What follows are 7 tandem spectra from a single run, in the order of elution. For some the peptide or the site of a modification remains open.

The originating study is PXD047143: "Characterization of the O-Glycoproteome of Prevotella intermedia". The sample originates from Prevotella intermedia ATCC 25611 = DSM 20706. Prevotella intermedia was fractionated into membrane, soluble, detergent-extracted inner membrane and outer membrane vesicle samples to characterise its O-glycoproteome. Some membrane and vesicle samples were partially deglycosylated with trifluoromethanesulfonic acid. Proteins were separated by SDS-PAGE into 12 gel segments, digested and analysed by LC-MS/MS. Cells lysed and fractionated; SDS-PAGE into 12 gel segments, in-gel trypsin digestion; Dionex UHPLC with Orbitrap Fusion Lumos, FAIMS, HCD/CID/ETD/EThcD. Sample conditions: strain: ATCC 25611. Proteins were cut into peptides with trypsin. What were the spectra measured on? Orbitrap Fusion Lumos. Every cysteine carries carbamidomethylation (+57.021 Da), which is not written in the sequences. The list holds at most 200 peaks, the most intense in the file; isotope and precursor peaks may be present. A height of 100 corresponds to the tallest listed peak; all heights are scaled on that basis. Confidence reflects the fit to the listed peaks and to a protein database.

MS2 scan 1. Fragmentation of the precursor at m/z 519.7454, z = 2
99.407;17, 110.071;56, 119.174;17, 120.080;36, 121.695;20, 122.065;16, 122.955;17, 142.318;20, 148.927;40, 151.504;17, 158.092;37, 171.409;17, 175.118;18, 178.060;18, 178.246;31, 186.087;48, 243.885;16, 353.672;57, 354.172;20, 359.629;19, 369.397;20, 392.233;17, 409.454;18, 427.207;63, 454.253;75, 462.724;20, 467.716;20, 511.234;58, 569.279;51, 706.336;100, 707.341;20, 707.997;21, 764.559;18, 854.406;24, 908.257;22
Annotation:
175.118	y1 +R
454.253	y4 +HAA
569.279	y5 +D
706.336	y6 +H
353.672	y6^2
427.207	y7^2 +F
462.724	y8^2 +A
186.087	b2 +NA
158.092	a2
511.234	p-NH3^2
110.071	Imm-H
120.080	Imm-F
354.172	y6^2 iso1
707.341	y6 iso1
Top hit: NAFHDHAAR
Confidence: 99%
Modifications: none
Calculated monoisotopic mass: 1037.4791 Da

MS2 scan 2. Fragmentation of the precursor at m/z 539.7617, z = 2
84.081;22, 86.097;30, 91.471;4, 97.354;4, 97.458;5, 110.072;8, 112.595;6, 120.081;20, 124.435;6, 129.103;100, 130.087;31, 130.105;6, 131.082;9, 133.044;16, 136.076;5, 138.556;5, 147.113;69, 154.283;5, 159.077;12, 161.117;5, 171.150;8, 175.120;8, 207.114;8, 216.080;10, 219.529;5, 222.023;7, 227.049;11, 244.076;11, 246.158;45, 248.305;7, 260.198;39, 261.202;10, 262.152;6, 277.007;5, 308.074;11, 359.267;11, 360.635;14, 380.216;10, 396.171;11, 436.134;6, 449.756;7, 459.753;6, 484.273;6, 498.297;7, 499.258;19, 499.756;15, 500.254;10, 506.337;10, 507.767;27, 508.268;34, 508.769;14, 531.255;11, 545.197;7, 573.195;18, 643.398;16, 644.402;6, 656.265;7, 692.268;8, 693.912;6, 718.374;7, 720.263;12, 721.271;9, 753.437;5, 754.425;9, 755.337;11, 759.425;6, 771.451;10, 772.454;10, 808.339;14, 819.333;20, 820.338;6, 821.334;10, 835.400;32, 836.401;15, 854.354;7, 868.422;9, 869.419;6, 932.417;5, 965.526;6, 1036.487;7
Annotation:
147.113	y1 +K
260.198	y2 +L
359.267	y3 +V
506.337	y4 +F
643.398	y5 +H
771.451	y6 +Q
459.753	y7^2 +M[+15.9949]
308.074	b2 +CM[+15.9949]
436.134	b3 +Q
573.195	b4 +H
720.263	b5 +F
360.635	b5^2
819.333	b6 +V
932.417	b7 +L
129.103	y1-H2O
130.087	y1-NH3
754.425	y6-NH3
244.076	b2-CH4SO
656.265	b5-CH4SO
755.337	b6-CH4SO
868.422	b7-CH4SO
133.044	a1
545.197	a4
692.268	a5
507.767	p-CH4SO^2
531.255	p-NH3^2
84.081	Imm-K-NH3
86.097	Imm-L/I
110.072	Imm-H
120.081	Imm-F
130.105	y1-H2O iso1
261.202	y2 iso1
508.268	p-CH4SO^2 iso1
508.769	p-CH4SO^2 iso2
644.402	y5 iso1
721.271	b5 iso1
820.338	b6 iso1
869.419	b7-CH4SO iso1
Top hit: CM[+15.9949]QHFVLK
Confidence: 99%
Modifications: oxidation on M2
Calculated monoisotopic mass: 1077.5100 Da

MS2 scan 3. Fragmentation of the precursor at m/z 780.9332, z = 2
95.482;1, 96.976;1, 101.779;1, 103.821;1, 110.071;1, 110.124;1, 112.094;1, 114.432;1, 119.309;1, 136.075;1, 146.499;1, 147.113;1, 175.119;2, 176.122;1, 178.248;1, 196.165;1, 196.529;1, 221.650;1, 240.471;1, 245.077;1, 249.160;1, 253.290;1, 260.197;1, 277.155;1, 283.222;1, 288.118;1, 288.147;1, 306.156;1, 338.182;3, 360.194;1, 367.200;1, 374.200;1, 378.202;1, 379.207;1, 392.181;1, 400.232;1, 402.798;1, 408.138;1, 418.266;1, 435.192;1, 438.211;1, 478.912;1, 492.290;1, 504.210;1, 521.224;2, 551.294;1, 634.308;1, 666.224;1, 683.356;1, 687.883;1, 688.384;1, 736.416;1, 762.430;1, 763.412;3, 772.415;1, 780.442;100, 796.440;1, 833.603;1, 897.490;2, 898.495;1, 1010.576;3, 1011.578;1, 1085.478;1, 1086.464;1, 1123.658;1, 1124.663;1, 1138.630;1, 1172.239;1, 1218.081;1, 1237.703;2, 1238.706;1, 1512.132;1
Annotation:
175.119	y1 +R
683.356	y6
796.440	y7 +L
897.490	y8 +T
1010.576	y9 +I
1123.658	y10 +I
1237.703	y11 +N
687.883	y12^2 +H
438.211	b4
551.294	b5 +I
306.156	b3-H2O
772.415	p-NH3^2
110.071	Imm-H
176.122	y1 iso1
688.384	y12^2 iso1
898.495	y8 iso1
1011.578	y9 iso1
1124.663	y10 iso1
1238.706	y11 iso1
Top hit: VSHNIITLHNGVTR
Confidence: 99%
Modifications: none
Calculated monoisotopic mass: 1559.8532 Da

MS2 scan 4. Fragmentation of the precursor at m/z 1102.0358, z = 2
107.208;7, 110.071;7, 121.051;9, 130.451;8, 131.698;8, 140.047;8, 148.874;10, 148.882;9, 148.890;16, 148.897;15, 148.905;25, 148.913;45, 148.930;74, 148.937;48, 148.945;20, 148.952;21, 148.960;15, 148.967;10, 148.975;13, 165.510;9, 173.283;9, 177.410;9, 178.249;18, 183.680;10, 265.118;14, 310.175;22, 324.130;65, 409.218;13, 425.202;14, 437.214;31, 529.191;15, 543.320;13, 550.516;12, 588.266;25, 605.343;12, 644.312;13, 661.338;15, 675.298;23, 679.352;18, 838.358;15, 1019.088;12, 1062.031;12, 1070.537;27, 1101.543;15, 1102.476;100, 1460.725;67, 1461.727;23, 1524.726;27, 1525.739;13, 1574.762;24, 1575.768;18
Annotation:
1524.726	y12
324.130	b3 +GEH
437.214	b4 +L
679.352	b6 +KN
1460.725	y12-CH4SO
1574.762	y13-CH4SO
661.338	b6-H2O
409.218	a4
110.071	Imm-H
1461.727	y12-CH4SO iso1
1525.739	y12 iso1
1575.768	y13-CH4SO iso1
Top hit: GEHLKNPSITNIM[+15.9949]NYYHR
Confidence: 60%

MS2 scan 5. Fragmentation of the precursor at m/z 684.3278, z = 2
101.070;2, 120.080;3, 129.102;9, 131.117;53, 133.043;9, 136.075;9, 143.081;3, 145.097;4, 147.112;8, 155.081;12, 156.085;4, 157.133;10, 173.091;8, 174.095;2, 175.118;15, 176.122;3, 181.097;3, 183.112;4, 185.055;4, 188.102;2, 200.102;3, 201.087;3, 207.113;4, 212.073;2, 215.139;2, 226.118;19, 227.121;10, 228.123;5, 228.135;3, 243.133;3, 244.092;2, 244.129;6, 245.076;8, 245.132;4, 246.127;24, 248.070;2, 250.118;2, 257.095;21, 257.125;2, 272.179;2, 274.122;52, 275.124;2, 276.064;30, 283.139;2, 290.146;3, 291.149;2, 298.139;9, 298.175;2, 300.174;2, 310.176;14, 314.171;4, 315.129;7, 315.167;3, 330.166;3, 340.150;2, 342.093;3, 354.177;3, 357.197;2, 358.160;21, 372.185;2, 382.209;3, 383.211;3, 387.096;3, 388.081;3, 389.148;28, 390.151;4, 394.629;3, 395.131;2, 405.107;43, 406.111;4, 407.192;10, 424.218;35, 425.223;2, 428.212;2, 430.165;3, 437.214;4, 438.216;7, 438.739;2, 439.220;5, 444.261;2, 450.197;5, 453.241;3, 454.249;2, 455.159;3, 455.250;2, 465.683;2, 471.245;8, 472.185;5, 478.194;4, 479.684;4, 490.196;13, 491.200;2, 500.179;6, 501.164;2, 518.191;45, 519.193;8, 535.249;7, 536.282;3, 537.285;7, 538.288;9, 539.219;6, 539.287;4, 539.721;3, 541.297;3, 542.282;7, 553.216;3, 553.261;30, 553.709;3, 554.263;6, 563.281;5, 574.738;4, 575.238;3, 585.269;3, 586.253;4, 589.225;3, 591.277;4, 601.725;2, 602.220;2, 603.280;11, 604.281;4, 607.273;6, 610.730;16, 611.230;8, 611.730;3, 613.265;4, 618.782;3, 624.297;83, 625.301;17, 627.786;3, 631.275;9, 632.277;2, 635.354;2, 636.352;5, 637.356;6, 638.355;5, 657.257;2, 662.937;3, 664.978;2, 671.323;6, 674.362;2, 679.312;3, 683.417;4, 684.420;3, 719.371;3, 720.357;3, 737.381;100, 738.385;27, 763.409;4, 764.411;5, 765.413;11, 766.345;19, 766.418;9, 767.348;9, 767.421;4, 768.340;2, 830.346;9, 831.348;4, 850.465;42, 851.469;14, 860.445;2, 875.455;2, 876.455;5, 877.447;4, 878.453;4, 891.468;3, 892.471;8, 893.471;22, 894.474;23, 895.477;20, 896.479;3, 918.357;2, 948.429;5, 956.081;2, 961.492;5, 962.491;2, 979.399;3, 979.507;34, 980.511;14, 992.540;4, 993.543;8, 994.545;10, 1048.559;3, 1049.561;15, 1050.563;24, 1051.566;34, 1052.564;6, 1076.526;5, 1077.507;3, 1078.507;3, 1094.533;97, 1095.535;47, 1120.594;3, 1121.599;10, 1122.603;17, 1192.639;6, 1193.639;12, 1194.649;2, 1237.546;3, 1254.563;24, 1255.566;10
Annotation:
147.112	y1 +K
310.176	y2 +Y
424.218	y3 +N
553.261	y4 +E
624.297	y5 +A
737.381	y6 +I
850.465	y7 +I
979.507	y8 +E
1094.533	y9 +D
1254.563	y10 +C
627.786	y10^2
274.122	b2 +LC
389.148	b3 +D
518.191	b4 +E
631.275	b5 +I
129.102	y1-H2O
407.192	y3-NH3
535.249	y4-H2O
607.273	y5-NH3
719.371	y6-H2O
720.357	y6-NH3
961.492	y8-H2O
1076.526	y9-H2O
1077.507	y9-NH3
1237.546	y10-NH3
618.782	y10-H2O^2
500.179	b4-H2O
613.265	b5-H2O
246.127	a2
490.196	a4
603.280	a5
173.091	int(AE-CO)
201.087	int(AE)
215.139	int(EI-CO)
243.133	int(EI)
244.092	int(EN)
245.076	int(DE)
248.070	int(CD-CO)
276.064	int(CD)
314.171	int(IAE)
315.129	int(AEN)
340.150	int(DEI-H2O)
358.160	int(DEI)
387.096	int(CDE-H2O)
405.107	int(CDE)
428.212	int(IAEN)
471.245	int(DEII)
478.194	int(AENY)
133.043	Imm-C(cam)
136.075	Imm-Y
174.095	int(AE-CO) iso1
275.124	b2 iso1
390.151	b3 iso1
406.111	int(CDE) iso1
425.223	y3 iso1
491.200	a4 iso1
519.193	b4 iso1
554.263	y4 iso1
604.281	a5 iso1
625.301	y5 iso1
632.277	b5 iso1
738.385	y6 iso1
851.469	y7 iso1
962.491	y8-H2O iso1
980.511	y8 iso1
1078.507	y9-NH3 iso1
1095.535	y9 iso1
1255.566	y10 iso1
Top hit: LCDEIIAENYK
Confidence: 99%
Modifications: only the fixed ones
Calculated monoisotopic mass: 1366.6439 Da

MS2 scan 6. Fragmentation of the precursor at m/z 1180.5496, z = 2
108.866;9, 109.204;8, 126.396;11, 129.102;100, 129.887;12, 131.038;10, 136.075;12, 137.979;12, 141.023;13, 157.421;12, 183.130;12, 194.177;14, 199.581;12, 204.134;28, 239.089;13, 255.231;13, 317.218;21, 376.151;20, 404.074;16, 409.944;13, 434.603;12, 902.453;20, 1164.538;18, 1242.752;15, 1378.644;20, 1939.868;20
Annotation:
204.134	y2 +GK
317.218	y3 +I
902.453	y8
1164.538	y10 +DF
1378.644	y12 +TI
1939.868	y16
129.102	y1-H2O
376.151	int(PYD)
136.075	Imm-Y
Top hit: EYKPYDWTIDFGYAYMIGK
Confidence: 90%
Modifications: none
Calculated monoisotopic mass: 2359.0871 Da

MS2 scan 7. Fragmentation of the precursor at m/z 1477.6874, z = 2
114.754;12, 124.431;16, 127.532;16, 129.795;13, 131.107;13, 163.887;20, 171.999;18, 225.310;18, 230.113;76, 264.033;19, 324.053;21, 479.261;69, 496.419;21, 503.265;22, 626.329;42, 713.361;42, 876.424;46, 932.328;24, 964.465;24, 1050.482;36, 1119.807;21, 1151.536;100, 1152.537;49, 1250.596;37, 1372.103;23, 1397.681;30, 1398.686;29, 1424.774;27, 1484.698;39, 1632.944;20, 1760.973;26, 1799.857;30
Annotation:
479.261	y5
626.329	y6 +F
713.361	y7 +S
876.424	y8 +Y
1050.482	y10 +SS
1151.536	y11 +T
1250.596	y12 +V
1397.681	y13 +F
1484.698	y14 +S
1799.857	y17 +SDL
230.113	b2 +TQ
1152.537	y11 iso1
1398.686	y13 iso1
Top hit: TQYGLGDGSYLSDLSFVTSSYSFGFGAK
Confidence: 90%
Modifications: none
Calculated monoisotopic mass: 2953.3658 Da